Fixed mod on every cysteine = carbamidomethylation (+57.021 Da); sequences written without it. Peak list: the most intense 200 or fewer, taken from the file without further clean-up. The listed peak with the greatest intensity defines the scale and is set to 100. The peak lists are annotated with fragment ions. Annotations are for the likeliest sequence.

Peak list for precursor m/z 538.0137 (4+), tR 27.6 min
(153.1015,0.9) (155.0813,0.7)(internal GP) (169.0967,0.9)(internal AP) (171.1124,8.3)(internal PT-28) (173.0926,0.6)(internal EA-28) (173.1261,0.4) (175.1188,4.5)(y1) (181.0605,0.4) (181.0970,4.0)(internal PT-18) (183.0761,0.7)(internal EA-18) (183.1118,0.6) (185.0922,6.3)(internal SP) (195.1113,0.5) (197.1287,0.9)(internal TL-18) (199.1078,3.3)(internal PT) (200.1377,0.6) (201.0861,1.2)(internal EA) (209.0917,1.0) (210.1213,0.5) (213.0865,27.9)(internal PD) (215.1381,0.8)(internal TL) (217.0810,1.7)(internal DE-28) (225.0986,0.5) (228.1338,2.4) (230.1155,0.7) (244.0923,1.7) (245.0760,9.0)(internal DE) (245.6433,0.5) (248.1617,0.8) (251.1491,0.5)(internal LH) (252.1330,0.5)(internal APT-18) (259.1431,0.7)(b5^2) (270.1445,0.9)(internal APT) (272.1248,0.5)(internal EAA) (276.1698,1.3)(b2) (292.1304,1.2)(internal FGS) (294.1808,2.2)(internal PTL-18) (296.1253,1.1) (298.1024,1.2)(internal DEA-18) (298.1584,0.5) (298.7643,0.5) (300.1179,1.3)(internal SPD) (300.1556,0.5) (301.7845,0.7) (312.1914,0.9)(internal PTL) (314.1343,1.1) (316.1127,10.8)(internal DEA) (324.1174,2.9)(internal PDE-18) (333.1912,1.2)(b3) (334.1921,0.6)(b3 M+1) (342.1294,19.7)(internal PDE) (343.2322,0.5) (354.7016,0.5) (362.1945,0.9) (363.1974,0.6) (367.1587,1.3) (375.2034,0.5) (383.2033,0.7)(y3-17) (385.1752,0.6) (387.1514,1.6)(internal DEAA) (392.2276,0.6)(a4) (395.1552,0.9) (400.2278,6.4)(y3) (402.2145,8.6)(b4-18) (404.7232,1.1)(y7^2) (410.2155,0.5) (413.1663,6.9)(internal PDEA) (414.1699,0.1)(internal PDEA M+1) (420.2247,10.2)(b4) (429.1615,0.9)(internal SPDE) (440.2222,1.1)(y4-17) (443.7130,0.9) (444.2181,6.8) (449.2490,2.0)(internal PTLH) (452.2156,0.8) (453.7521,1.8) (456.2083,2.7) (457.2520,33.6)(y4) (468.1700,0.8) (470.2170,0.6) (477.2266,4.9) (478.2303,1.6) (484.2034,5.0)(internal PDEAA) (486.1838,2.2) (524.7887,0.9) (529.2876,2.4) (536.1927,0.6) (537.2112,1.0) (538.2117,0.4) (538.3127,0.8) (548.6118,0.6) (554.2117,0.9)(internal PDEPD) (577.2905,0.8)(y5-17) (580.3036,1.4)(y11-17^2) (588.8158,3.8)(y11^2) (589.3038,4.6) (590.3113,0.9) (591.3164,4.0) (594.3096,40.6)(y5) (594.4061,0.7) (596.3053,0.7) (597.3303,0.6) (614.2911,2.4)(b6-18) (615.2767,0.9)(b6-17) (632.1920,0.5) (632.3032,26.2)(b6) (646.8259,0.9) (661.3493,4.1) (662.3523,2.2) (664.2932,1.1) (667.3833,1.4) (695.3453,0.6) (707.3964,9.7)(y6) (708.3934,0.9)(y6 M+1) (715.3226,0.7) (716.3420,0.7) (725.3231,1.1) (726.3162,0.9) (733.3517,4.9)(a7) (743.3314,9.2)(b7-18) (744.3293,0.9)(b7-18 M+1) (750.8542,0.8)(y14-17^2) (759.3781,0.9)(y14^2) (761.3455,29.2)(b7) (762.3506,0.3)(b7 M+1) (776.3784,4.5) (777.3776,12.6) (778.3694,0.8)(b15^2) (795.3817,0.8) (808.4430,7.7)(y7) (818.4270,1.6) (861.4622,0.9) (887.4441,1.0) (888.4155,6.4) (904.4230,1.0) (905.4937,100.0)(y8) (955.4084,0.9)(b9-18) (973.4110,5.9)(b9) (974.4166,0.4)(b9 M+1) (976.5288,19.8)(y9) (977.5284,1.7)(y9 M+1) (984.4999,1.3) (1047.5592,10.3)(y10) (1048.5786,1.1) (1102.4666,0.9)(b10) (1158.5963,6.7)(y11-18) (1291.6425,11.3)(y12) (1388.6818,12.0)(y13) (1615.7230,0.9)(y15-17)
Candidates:
* KFGSPDEPDEAAPTLHGPQR, 99%
Mods: none
Chemical formula: C93H141N27O32
Matched intensity: 82%
Bond coverage: 17 of 19
From protein: CNH domain-containing protein (SMACR_02300, A0A8S9A1D7)
Location: 715-734
Neutral mass: 2148.026 Da
Order not shown by the fragments: K1-F2, P18-Q19

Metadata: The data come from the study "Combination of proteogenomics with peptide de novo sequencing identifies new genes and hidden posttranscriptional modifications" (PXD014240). Organism: Sordaria macrospora. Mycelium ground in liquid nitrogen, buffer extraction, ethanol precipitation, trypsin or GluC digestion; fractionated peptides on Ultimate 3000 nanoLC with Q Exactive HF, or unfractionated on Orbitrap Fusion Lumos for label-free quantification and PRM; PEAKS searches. The sample: strain: R19027 (wild type); genotype: wild type; genome: PRJNA391581; material: mycelium; time: 7 days; medium: BMM liquid medium; method: trypsin digestion, pH 8. Digestion: trypsin.